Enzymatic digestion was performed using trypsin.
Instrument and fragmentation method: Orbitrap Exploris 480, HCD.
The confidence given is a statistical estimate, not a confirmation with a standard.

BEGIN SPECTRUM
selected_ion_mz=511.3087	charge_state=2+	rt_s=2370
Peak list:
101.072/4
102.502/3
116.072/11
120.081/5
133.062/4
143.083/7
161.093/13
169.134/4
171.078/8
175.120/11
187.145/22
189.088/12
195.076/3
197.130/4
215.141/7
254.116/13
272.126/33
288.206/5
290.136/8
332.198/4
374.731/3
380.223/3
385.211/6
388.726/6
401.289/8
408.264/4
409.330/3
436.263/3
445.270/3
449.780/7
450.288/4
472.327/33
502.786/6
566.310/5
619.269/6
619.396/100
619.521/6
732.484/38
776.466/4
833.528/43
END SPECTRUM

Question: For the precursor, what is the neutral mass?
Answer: Using (m/z − 1.00728) × 2, the mass is 1020.603 Da.

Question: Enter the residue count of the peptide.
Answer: 9 residues long.

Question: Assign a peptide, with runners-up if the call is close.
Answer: STTLFALLR (confident, 99%)

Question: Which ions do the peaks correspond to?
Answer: 175.120 y1+ | 288.206 y2+ | 401.289 y3+ | 472.327 y4+ | 619.396 y5+ | 732.484 y6+ | 833.528 y7+ | 189.088 b2+ | 290.136 b3+ | 408.264 y7-H2O++ | 171.078 b2-H2O+ | 272.126 b3-H2O+ | 385.211 b4-H2O+ | 161.093 a2+ | 187.145 int TL-CO | 197.130 int TL-H2O | 215.141 int TL | 332.198 int LFA | 120.081 immonium F

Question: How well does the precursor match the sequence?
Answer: Theoretical m/z 511.3057; mass error +5.9 ppm.